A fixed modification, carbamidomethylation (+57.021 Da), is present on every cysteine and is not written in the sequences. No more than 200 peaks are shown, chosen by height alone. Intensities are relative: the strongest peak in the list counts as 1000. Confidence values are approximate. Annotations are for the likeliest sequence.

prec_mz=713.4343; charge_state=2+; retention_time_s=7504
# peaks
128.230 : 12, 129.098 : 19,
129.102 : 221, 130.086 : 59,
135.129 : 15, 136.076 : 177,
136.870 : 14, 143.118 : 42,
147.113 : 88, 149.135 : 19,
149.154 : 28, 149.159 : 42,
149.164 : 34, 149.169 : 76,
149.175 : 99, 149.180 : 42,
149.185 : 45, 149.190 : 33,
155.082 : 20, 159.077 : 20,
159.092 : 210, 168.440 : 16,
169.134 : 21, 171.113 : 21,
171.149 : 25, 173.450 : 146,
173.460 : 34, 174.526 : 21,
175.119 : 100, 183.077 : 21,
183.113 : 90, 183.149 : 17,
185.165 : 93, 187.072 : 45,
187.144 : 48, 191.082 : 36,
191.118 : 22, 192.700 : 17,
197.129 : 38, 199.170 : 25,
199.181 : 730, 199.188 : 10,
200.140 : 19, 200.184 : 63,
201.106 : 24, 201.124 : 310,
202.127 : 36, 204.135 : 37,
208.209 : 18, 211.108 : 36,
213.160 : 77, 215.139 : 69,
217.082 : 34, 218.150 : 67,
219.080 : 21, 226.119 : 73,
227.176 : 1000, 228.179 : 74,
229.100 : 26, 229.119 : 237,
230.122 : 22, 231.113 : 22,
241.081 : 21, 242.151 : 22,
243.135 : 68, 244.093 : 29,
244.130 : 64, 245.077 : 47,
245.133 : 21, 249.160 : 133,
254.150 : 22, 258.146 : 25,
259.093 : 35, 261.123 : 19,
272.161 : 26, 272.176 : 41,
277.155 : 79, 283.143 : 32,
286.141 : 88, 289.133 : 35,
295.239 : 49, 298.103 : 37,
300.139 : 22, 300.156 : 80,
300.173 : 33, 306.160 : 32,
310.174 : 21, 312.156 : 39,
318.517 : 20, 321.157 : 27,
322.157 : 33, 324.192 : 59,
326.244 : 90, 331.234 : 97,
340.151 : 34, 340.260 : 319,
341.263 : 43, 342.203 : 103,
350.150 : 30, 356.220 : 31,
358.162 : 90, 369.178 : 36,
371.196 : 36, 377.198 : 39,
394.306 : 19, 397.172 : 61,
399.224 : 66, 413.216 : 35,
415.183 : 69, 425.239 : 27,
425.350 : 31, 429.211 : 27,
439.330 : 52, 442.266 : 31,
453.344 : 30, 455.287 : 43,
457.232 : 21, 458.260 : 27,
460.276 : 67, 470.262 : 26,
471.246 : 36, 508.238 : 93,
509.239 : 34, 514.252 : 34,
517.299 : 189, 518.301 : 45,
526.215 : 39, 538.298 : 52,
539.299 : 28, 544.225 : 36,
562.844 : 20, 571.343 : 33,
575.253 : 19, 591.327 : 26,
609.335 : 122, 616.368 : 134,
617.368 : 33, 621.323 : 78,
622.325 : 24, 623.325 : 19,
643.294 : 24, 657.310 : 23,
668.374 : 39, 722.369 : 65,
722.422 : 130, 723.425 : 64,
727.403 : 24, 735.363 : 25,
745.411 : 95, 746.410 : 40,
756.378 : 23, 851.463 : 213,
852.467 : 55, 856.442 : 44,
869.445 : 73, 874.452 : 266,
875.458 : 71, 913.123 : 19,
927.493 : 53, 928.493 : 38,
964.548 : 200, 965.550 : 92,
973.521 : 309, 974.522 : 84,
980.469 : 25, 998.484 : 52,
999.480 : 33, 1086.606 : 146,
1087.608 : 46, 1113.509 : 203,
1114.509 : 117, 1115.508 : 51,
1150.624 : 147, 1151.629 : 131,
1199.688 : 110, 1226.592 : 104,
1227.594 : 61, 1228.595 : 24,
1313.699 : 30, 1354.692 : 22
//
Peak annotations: 147.113 [y1 +K] | 218.150 [y2 +A] | 331.234 [y3 +L] | 460.276 [y4 +E] | 517.299 [y5 +G] | 616.368 [y6 +V] | 745.411 [y7 +E] | 874.452 [y8 +E] | 973.521 [y9 +V] | 1086.606 [y10 +L] | 1199.688 [y11 +L] | 227.176 [b2 +IL] | 340.260 [b3 +L] | 453.344 [b4 +L] | 129.102 [y1-H2O] | 130.086 [y1-NH3] | 200.140 [y2-H2O] | 201.124 [y2-NH3] | 442.266 [y4-H2O] | 300.173 [y6-NH3(2+)] | 727.403 [y7-H2O] | 856.442 [y8-H2O] | 199.181 [a2] | 425.350 [a4] | 159.077 [GE-CO internal] | 185.165 [LV-CO internal] | 187.072 [GE internal] | 213.160 [LV internal] | 215.139 [EL-CO internal] | 241.081 [EE-H2O internal] | 243.135 [EL internal] | 259.093 [EE internal] | 286.141 [EVG internal] | 300.156 [GEL internal] | 326.244 [LLV internal] | 340.151 [VEE-H2O internal] | 358.162 [VEE internal] | 371.196 [GELA internal] | 399.224 [VGEL internal] | 415.183 [EEVG internal] | 439.330 [LLLV internal] | 457.232 [VEEV internal] | 471.246 [LVEE internal] | 200.184 [a2 13C] | 202.127 [y2-NH3 13C] | 228.179 [b2 13C] | 341.263 [b3 13C] | 518.301 [y5 13C] | 617.368 [y6 13C] | 746.410 [y7 13C] | 875.458 [y8 13C] | 974.522 [y9 13C] | 1087.608 [y10 13C]
ID: ILLLVEEVGELAK
ID confidence: firm
Modifications: none
Elemental formula: C66H116N14O20
Error: +3.5 ppm
Cleavages seen: 11 of 12
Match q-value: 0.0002
Source protein: MazG nucleotide pyrophosphohydrolase domain protein (HMPREF0397_1625, D5REJ0)
Position in protein: 43-55
Neutral mass: 1424.854 Da
Further peaks fit a co-eluting peptide: EVLILTDKIDEFTLMAMR (3+), giving 175.119 [y1] | 229.119 [b2] | 306.160 [y2] | 342.203 [b3] | 377.198 [y3] | 455.287 [b4] | 508.238 [y4] | 621.323 [y5] | 722.369 [y6] | 998.484 [y8] | 1113.509 [y9] | 1226.592 [y10] | 1354.692 [y11]

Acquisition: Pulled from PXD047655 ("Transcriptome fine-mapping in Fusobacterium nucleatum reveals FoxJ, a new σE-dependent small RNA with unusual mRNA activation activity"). The analysed material came from Fusobacterium nucleatum subsp. nucleatum ATCC 23726. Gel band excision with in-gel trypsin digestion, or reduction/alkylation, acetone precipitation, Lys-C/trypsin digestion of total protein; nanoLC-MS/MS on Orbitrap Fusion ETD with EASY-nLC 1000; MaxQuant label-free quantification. The peptides come from proteins digested with trypsin. Precursors were fragmented using HCD; instrument: Orbitrap Fusion.